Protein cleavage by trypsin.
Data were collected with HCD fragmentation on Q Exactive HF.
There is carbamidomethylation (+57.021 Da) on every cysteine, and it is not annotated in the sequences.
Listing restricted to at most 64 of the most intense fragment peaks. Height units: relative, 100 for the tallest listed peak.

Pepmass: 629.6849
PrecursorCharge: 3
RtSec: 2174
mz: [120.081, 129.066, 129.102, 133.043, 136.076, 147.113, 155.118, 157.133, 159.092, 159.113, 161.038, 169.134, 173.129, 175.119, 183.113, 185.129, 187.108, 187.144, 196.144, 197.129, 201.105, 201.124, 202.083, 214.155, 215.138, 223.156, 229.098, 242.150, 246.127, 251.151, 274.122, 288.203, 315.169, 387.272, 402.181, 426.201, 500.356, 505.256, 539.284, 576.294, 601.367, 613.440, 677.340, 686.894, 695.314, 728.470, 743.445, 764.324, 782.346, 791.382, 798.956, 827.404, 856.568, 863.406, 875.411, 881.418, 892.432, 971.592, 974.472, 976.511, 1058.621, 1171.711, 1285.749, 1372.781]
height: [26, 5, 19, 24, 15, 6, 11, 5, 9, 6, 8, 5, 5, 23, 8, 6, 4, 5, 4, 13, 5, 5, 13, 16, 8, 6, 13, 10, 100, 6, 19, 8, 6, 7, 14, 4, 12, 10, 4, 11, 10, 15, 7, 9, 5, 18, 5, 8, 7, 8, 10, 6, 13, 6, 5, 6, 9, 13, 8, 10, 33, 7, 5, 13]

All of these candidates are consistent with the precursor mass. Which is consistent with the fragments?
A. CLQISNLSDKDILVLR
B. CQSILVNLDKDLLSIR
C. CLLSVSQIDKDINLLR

A

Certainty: 0.99
Fragment matches: 133.043 a1, 173.129 int. IS-CO, 175.119 y1, 183.113 int. IS-H2O, 201.124 int. IS, 202.083 int. SN, 214.155 int. LQ-CO, 242.150 int. LQ, 246.127 a2, 274.122 b2, 288.203 y2, 315.169 int. ISN, 387.272 y3, 402.181 b3, 500.356 y4, 613.440 y5, 686.894 y12++, 728.470 y6, 798.956 y14-NH3++, 856.568 y7, 971.592 y8, 1058.621 y9, 1171.711 y10, 1285.749 y11, 1372.781 y12
Probable co-eluting peptide: HIEWESVLTNTAGCLR, 3+, precursor 629.31. Ions: 251.151 b2, 505.256 y4, 576.294 y5, 677.340 y6, 695.314 b5, 782.346 b6, 791.382 y7, 881.418 b7, 892.432 y8